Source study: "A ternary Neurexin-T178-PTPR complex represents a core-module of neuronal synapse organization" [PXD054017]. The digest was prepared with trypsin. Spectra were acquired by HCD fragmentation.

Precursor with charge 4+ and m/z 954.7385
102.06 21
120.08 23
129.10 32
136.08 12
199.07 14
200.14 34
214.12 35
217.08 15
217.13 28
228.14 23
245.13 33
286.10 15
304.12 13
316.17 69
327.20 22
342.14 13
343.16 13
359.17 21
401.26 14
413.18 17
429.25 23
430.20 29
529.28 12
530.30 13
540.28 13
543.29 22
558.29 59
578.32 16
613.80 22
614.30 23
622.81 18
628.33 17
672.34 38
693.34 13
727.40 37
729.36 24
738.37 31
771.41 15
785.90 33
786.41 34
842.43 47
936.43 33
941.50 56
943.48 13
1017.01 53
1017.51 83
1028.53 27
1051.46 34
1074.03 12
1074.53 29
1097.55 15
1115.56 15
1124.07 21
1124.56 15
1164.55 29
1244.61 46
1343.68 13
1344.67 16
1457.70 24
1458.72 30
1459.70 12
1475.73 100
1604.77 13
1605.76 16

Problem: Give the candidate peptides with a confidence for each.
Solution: KELEQVDVSSEVNIVNPFALEPTILDNEDSDTKK (0.99)

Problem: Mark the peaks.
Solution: 578.32: y5; 693.34: y6; 936.43: y8; 1051.46: y9; 1164.55: y10; 1475.73: y13; 738.37: y13²⁺; 1604.77: y14; 1017.01: y18²⁺; 1074.03: y19²⁺; 628.33: b5; 727.40: b6; 842.43: b7; 941.50: b8; 1028.53: b9; 1115.56: b10; 1244.61: b11; 622.81: b11²⁺; 1343.68: b12; 672.34: b12²⁺; 729.36: b13²⁺; 785.90: b14²⁺; 129.10: y1-H2O; 1097.55: b10-H2O; 613.80: b11-H2O²⁺; 199.07: int(SE-H2O); 200.14: int(QV-CO); 214.12: int(VN); 217.08: int(SE); 217.13: int(PF-CO); 228.14: int(QV); 245.13: int(PF); 286.10: int(SSE-H2O); 304.12: int(SSE); 316.17: int(PFA); 327.20: int(VNI); 343.16: int(QVD); 359.17: int(NPF); 429.25: int(PFAL); 558.29: int(PFALE); 102.06: immonium E; 120.08: immonium F; 614.30: b11-H2O²⁺ iso1; 786.41: b14²⁺ iso1; 1017.51: y18²⁺ iso1; 1074.53: y19²⁺ iso1

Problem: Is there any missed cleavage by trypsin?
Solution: The peptide has 2, after K1 and K33.

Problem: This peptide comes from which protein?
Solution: Excitatory amino acid transporter 3 (Slc1a1, P51907, Rattus norvegicus), residues 467 to 500.